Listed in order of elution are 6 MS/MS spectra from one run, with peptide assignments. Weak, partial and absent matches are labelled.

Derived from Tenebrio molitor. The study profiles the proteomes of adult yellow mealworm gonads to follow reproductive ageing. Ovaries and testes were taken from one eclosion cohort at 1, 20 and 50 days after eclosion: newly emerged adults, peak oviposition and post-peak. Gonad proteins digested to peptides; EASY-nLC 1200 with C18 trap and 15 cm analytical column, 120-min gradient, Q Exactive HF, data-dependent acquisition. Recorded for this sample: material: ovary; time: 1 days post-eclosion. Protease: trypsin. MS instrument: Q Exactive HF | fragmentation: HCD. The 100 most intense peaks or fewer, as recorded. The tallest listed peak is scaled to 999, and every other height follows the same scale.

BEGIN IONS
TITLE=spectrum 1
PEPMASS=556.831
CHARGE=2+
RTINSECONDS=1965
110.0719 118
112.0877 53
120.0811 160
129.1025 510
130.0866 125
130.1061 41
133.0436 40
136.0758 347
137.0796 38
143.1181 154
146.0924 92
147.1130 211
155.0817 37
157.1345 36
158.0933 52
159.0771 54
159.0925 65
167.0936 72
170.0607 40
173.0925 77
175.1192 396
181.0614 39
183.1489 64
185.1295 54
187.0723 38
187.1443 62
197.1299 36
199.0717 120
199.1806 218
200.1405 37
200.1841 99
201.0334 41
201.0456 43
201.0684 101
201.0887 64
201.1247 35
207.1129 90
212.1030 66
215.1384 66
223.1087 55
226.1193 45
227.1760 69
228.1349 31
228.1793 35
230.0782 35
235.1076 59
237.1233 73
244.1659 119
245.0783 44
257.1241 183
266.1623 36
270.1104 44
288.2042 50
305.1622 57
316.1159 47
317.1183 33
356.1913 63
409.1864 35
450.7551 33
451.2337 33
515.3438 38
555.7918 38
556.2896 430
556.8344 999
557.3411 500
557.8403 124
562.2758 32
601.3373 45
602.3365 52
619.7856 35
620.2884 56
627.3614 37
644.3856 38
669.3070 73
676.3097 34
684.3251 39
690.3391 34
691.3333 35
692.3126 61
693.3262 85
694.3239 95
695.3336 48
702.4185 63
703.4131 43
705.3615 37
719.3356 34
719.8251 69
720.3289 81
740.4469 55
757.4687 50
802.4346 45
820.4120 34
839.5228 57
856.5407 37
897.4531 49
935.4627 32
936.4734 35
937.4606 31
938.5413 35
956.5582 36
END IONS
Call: (+57.02)-AQVIEALRR
How sure: 0.70
Competing matches: anything else (0.30)
Assignments: 112.0877 imm(R-NH3); 158.0933 y1-NH3; 175.1192 y1; 257.1241 b2; 356.1913 b3; 515.3438 y4; 556.8344 precursor(2+); 557.3411 precursor(2+) M+1; 557.8403 precursor(2+) M+2; 627.3614 y5-NH3; 644.3856 y5; 740.4469 y6-NH3; 757.4687 y6; 856.5407 y7; 938.5413 b8

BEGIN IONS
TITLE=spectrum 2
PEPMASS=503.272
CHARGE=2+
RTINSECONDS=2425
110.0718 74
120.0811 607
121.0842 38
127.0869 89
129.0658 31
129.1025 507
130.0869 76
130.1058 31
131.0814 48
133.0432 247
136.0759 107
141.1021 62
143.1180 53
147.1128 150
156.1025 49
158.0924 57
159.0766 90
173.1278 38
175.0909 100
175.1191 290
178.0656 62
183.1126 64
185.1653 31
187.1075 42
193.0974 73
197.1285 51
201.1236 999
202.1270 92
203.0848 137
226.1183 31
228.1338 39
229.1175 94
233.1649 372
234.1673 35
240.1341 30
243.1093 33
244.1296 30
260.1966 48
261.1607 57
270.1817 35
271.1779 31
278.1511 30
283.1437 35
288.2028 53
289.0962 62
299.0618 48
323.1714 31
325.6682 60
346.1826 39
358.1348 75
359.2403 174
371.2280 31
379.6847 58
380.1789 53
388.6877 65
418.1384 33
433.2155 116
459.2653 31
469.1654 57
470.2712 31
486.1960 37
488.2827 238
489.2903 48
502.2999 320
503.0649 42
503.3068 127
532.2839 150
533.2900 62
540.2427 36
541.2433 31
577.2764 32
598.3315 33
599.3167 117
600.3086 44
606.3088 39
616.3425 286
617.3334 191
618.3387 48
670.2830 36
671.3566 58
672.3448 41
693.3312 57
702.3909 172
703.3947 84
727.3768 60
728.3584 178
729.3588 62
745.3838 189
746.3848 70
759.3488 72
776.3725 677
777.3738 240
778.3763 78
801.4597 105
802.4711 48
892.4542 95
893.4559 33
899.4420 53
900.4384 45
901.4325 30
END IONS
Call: LFEQNVQK
How sure: 0.90
Assignments: 120.0811 imm(F); 121.0842 imm(F) M+1; 129.1025 y1-H2O; 130.0869 y1-NH3; 130.1058 y1-H2O M+1; 147.1128 y1; 233.1649 a2; 234.1673 a2 M+1; 261.1607 b2; 470.2712 y4-H2O; 488.2827 y4; 489.2903 y4 M+1; 599.3167 y5-NH3; 616.3425 y5; 727.3768 y6-H2O; 728.3584 y6-NH3; 729.3588 y6-NH3 M+1; 745.3838 y6; 746.3848 y6 M+1; 892.4542 y7; 893.4559 y7 M+1

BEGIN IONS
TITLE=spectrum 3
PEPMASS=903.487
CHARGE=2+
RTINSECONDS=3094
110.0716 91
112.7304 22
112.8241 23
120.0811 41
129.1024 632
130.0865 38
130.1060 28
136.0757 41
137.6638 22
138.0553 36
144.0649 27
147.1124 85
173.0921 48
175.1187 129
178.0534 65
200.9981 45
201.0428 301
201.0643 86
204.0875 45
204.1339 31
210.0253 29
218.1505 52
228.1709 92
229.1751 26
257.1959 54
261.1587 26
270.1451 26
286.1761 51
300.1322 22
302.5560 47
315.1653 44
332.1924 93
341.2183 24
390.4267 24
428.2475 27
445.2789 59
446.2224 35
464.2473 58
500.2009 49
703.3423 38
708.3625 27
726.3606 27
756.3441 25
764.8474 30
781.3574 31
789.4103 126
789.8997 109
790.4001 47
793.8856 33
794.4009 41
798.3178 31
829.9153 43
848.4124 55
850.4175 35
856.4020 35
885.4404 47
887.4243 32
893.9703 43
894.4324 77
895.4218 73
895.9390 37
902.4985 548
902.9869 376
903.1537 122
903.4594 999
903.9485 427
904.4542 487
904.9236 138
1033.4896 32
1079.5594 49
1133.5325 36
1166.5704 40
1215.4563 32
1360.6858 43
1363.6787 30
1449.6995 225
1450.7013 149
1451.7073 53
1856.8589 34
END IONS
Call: VKKPSGEEGYWVINAK at M+1
How sure: 0.90
Assignments: 129.1024 y1-H2O; 130.0865 y1-NH3; 130.1060 y1-H2O M+1; 136.0757 imm(Y); 147.1124 y1; 218.1505 y2; 228.1709 b2; 229.1751 b2 M+1; 315.1653 y3-NH3; 332.1924 y3; 428.2475 y4-NH3; 445.2789 y4; 500.2009 int. PSGEE; 789.4103 y14(2+); 794.4009 b14(2+); 829.9153 b15(2+); 893.9703 precursor-H2O(2+); 902.9869 precursor(2+); 1079.5594 y9; 1360.6858 b12; 1449.6995 y13; 1450.7013 y13 M+1; 1451.7073 y13 M+2

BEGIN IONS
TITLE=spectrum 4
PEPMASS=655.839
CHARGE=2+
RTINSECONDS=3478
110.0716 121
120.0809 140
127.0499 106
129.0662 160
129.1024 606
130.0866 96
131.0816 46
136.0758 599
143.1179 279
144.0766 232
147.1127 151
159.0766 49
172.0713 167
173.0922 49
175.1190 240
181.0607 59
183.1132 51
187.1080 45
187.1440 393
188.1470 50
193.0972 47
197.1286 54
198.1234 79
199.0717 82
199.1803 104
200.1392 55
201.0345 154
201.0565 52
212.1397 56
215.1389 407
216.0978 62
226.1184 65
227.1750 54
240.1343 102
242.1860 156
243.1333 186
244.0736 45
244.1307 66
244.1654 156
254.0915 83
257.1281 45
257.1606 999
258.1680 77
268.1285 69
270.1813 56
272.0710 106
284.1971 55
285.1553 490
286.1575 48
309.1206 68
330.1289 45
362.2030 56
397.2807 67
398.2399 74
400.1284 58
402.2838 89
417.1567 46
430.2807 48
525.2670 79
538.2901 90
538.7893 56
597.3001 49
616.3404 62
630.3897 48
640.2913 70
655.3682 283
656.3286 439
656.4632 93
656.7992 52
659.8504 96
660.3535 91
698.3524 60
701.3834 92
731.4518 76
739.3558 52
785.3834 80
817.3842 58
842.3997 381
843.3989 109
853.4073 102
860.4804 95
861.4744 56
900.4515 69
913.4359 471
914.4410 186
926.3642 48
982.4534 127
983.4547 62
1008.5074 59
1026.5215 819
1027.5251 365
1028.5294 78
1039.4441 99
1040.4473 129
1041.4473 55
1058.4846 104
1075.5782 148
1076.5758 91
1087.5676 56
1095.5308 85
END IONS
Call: (+57.02)-NILAGSTSYTAR
How sure: 0.85
Competing matches: anything else (0.15)
Assignments: 136.0758 imm(Y); 144.0766 a1; 172.0713 b1; 175.1190 y1; 216.0978 int. AGS; 257.1606 a2; 268.1285 b2-NH3; 285.1553 b2; 286.1575 b2 M+1; 398.2399 b3; 597.3001 y5; 698.3524 y6; 785.3834 y7; 842.3997 y8; 843.3989 y8 M+1; 913.4359 y9; 914.4410 y9 M+1; 1008.5074 y10-H2O; 1026.5215 y10; 1027.5251 y10 M+1; 1028.5294 y10 M+2

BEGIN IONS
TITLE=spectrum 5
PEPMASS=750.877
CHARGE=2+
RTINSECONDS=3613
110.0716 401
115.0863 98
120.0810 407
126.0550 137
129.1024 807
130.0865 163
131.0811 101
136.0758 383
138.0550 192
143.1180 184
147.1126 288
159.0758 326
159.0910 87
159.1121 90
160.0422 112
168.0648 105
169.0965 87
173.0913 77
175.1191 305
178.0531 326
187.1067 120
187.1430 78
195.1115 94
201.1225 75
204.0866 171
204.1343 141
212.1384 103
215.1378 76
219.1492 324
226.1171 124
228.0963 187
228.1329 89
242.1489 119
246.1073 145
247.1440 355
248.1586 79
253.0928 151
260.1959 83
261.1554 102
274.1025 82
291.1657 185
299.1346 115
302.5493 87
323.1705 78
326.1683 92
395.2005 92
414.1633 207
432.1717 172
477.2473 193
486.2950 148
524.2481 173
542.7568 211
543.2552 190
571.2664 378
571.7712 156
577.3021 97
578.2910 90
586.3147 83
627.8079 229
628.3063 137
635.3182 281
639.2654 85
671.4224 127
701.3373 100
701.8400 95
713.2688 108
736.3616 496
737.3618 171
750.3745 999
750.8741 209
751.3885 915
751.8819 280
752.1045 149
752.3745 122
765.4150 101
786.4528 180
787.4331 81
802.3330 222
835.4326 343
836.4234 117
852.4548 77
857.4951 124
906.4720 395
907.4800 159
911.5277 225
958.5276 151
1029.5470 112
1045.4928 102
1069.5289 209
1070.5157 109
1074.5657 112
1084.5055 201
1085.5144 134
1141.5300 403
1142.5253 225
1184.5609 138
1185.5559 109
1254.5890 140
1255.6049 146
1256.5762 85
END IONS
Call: VFLGPK(+57.02)YDEYGR
How sure: 0.70
Competing matches: anything else (0.30)
Assignments: 120.0810 imm(F); 136.0758 imm(Y); 175.1191 y1; 219.1492 a2; 247.1440 b2; 395.2005 y3; 524.2481 y4; 542.7568 y8(2+); 543.2552 y8(2+) M+1; 571.2664 y9(2+); 571.7712 y9(2+) M+1; 627.8079 y10(2+); 628.3063 y10(2+) M+1; 635.3182 b10(2+); 639.2654 y5; 701.3373 y11(2+); 701.8400 y11(2+) M+1; 750.8741 precursor(2+); 802.3330 y6; 1084.5055 y8; 1085.5144 y8 M+1; 1141.5300 y9; 1142.5253 y9 M+1; 1254.5890 y10

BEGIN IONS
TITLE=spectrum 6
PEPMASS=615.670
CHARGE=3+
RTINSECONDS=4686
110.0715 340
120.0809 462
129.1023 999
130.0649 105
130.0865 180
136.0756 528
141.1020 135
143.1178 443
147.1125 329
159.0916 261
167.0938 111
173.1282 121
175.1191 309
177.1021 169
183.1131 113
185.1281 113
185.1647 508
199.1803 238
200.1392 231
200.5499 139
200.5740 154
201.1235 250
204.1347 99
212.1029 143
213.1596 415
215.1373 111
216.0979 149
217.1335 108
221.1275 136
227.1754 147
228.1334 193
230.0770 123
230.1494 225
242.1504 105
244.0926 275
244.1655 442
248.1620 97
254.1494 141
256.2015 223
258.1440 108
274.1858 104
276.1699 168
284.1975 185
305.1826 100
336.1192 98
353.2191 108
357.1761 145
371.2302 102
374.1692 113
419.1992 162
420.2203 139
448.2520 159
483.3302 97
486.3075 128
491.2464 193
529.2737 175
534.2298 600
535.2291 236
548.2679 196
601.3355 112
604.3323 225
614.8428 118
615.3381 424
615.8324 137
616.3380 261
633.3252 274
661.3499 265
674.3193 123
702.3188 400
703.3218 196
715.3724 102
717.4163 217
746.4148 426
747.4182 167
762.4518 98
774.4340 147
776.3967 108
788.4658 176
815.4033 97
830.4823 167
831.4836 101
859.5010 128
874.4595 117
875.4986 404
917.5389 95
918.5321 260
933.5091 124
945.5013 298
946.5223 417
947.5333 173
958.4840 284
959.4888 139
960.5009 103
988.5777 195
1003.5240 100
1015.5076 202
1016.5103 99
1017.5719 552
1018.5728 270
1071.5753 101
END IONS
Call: KAGLISE(+57.02)SGDILIDQTK
How sure: 0.15
Competing matches: KAGLISESGDILID(+57.02)QTK (0.10); anything else (0.75)
Assignments for the first candidate: 120.0809 b3-H2O(2+); 129.1023 y1-H2O; 130.0865 y1-NH3; 147.1125 y1; 183.1131 b2-NH3; 200.1392 b2; 230.1494 y2-H2O; 248.1620 y2; 353.2191 b4-NH3; 483.3302 b5; 491.2464 y4; 604.3323 y5; 717.4163 y6; 1015.5076 b10; 1016.5103 b10 M+1; 1071.5753 y10-H2O